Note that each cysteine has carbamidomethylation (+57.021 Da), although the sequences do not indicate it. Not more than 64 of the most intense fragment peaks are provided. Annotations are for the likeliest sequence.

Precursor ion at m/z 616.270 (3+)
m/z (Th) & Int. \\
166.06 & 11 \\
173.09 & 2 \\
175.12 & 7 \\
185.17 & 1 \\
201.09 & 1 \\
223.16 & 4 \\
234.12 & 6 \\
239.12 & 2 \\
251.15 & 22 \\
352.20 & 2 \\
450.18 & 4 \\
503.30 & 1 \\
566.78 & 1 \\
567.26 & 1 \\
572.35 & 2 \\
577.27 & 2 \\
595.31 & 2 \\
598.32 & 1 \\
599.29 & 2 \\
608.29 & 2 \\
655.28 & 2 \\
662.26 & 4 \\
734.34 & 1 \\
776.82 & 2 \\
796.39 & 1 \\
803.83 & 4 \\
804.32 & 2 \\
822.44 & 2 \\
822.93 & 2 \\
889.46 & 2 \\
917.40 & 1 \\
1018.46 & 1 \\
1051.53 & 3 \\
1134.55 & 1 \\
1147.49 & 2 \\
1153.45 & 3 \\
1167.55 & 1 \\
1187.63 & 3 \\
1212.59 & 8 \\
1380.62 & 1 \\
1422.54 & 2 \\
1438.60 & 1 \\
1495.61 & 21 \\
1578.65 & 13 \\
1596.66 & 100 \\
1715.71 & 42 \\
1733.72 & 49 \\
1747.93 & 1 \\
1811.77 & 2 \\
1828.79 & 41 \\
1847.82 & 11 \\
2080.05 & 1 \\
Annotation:
175.12,y1
450.18,y3
662.26,y5
1153.45,y9
655.28,y10++
1438.60,y11
1495.61,y12
1596.66,y13
1733.72,y14
251.15,b2
352.20,b3
1578.65,y13-H2O
1715.71,y14-H2O
1167.55,b10-H2O
223.16,a2
239.12,internal-HT
Plausible peptides:
* IHTGERPYACPDCDR	secure
Theoretical neutral mass: 1845.7887 Da
Intensity explained: 68%
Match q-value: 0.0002
Protein match: DNA-binding protein REPIN1 (REPIN1, Q9BWE0)
Precursor neutral mass: 1845.788 Da
Order not shown by the fragments: P7-C10, P11-D12, C13-D14

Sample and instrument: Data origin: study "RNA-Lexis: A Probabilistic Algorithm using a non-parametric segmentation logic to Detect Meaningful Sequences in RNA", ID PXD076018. Derived from Homo sapiens. Proteins were proteolysed with trypsin. The measurements were made on Orbitrap Exploris 480. Processing: isotope clusters collapsed and converted to charge 1; other peaks left as measured.